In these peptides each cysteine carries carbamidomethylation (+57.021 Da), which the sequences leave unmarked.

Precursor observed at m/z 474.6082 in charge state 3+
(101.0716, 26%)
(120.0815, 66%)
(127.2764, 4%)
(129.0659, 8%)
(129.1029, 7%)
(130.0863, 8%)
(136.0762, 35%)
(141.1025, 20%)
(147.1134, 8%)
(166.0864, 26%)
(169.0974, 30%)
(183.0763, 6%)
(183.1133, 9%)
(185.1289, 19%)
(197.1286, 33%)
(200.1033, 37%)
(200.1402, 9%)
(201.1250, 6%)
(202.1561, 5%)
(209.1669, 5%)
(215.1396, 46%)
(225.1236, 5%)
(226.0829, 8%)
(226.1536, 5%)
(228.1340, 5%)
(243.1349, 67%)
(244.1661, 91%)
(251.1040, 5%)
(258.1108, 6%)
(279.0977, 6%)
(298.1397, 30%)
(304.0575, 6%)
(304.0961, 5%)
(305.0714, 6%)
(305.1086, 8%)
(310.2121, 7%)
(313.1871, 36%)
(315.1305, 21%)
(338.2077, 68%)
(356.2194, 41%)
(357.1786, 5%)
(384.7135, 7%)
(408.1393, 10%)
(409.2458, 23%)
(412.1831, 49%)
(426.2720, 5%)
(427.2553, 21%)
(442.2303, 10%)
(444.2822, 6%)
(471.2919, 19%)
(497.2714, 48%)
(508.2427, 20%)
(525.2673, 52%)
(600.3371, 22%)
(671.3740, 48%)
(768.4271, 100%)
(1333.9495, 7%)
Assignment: ELLAQVPAENLPK (confidence 0.99)
PTMs: none
Formula: C64H108N16O20
Mass error: +7.2 ppm
Intensity explained: 75%
Protein: CRAL-TRIO domain-containing protein (SMACR_03703, A0A8S9A4I2)
Taxon: Sordaria macrospora
Measured neutral mass: 1420.803 Da
Residues whose order the peaks leave open: E1-L2, Q5-V6, N10-L11
Peak assignments: 768.4271 is y7, 244.1661 is y2, 338.2077 is b3-H2O, 243.1349 is b2, 525.2673 is internal-PAENL, 412.1831 is internal-PAEN, 671.3740 is y6, 215.1396 is a2, 356.2194 is b3, 200.1033 is internal-AQ, 313.1871 is internal-LAQ, 197.1286 is internal-VP, 298.1397 is internal-PAE, 169.0974 is internal-PA, 101.0716 is immonium Q, 409.2458 is b4-H2O, 600.3371 is y5, 315.1305 is internal-AEN, 427.2553 is b4, 141.1025 is internal-PA-CO, 185.1289 is internal-LA, 471.2919 is y4, 200.1402 is internal-QV-CO, 147.1134 is y1, 130.0863 is y1-NH3, 129.1029 is y1-H2O, 384.7135 is y7 2+, 226.1536 is y2-H2O, 225.1236 is b2-H2O, 426.2720 is internal-LLAQ, 228.1340 is internal-QV, 357.1786 is internal-ENL

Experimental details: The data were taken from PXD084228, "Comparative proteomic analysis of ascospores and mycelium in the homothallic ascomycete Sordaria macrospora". The sample under study is from Sordaria macrospora. Conditions of this sample: genotype: wild type; medium: SWG medium. The protease here was trypsin. Run on Q Exactive HF, fragmented with HCD.